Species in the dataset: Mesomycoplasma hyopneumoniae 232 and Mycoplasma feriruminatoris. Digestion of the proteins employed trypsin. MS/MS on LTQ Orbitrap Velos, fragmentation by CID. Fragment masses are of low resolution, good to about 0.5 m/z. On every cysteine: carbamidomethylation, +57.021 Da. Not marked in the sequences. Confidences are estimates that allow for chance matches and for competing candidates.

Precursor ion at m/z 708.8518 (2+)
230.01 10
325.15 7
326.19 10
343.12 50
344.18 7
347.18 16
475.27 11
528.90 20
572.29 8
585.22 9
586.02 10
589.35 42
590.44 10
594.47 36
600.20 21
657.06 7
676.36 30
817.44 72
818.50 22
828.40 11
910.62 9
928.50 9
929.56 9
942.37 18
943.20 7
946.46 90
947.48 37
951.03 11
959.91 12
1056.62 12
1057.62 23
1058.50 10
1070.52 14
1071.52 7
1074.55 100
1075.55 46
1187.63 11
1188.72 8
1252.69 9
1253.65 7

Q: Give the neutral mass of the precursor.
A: 1415.689 Da, which is the difference m/z − 1.00728 multiplied by 2.

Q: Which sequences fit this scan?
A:
#1 NDIQEDLNQSIK	confident, 99%

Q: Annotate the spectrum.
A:
- b2+, 230.01
- b3-H2O+, 325.15
- b3-NH3+, 326.19
- b3+, 343.12
- y3+, 347.18
- y4+, 475.27
- y9-H2O++, 528.90
- a5+ or y5-NH3+, 572.29
- y5+, 589.35
- y5+ isotope, 590.44
- y10++, 594.47
- b5+, 600.20
- y7+, 817.44
- y7+ isotope, 818.50
- b7+, 828.40
- y8-H2O+, 928.50
- b8+, 942.37
- b8+ isotope, 943.20
- y8+, 946.46
- y8+ isotope, 947.48
- b9+, 1070.52
- b9+ isotope, 1071.52
- y9+, 1074.55
- y9+ isotope, 1075.55
- y10+, 1187.63
- y10+ isotope, 1188.72

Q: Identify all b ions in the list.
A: b2, b3, b5, b7, b8 and b9.

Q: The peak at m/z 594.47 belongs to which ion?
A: What appears at m/z 594.47 is y10++, namely the last 10 residues (IQEDLNQSIK), charge 2+.

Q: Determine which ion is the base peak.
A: The signal at m/z 1074.55 is annotated y9+: the last 9 residues (QEDLNQSIK), charge 1+.